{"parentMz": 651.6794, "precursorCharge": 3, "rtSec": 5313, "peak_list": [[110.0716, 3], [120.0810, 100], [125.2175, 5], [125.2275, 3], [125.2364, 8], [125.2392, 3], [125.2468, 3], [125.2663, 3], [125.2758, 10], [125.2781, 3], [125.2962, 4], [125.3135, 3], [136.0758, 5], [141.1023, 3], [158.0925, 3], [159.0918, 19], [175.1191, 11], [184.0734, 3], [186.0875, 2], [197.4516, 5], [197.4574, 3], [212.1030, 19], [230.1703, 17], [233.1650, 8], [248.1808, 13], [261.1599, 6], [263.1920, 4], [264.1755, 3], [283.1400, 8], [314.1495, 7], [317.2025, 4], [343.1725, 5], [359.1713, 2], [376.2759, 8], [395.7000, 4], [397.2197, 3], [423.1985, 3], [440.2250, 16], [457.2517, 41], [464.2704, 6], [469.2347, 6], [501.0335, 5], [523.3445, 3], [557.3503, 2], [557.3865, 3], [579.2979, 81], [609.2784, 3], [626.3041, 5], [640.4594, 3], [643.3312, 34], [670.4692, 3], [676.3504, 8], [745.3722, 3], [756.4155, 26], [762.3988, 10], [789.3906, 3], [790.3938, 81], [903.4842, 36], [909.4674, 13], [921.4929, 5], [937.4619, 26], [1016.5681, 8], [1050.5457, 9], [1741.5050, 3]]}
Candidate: [TMT6plex]-SFDPNFLFLWPNAR 0.99
Modifications: a TMT 6/10/11-plex tag on the N-terminus
Formula: C92[13C]4H134N21[15N]O22
Error: +0.8 ppm
Intensity explained: 80%
Backbone bonds with an ion: 11 of 13
Protein's organism: Gadus morhua
Peak annotations:
120.0810,F immonium
158.0925,y1-NH3
159.0918,W immonium
175.1191,y1
186.0875,NA internal
212.1030,PN internal
230.1703,tag ion
233.1650,FL-CO internal
261.1599,FL internal
283.1400,PNA internal
317.2025,b1
343.1725,y3-NH3
359.1713,PNF internal
440.2250,y4-NH3
457.2517,y4
464.2704,b2
579.2979,b3
626.3041,y5-NH3
643.3312,y5
676.3504,b4
756.4155,y6
762.3988,a5
790.3938,b5
903.4842,y7
909.4674,a6
937.4619,b6
1016.5681,y8
1050.5457,b7

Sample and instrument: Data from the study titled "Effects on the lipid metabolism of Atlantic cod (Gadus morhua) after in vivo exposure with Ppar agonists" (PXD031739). Material from Gadus morhua was analysed. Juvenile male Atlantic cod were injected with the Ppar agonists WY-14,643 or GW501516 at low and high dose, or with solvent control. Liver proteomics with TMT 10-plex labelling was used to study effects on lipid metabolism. Sample conditions: material: liver. Digestion enzyme: trypsin. Fragment spectra were generated by HCD and measured on Q Exactive.